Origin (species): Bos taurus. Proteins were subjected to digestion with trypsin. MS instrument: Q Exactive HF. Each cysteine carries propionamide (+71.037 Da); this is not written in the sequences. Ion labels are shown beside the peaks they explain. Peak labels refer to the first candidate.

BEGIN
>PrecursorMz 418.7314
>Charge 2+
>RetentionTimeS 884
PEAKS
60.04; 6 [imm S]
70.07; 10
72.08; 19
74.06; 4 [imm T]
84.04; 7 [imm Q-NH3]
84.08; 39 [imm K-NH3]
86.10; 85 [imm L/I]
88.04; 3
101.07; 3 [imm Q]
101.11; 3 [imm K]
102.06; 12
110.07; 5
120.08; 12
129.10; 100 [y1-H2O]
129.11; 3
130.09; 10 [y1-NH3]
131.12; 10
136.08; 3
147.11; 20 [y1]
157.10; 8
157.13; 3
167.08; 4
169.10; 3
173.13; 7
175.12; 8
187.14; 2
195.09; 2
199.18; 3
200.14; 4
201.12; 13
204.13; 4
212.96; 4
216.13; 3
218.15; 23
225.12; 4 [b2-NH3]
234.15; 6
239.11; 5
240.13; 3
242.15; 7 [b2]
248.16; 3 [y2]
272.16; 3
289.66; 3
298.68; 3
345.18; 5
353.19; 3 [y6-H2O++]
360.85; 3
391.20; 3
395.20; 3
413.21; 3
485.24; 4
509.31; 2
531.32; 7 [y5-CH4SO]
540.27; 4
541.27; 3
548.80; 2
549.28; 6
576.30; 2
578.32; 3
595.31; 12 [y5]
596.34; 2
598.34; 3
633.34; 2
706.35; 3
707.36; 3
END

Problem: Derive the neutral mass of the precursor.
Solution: 835.448 Da, calculated as (m/z − 1.00728) × 2.

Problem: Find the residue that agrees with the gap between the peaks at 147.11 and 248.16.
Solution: Here the gap is 101.05, a match for threonine (T) with its residue mass of 101.05.

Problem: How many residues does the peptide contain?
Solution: 7 amino acid residues.

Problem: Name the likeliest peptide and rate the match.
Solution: IQSLM(ox)TK
Assignment confidence: 0.98
Close rivals: nothing close

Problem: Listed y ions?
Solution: y1, y2 and y5.

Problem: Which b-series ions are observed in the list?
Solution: b2.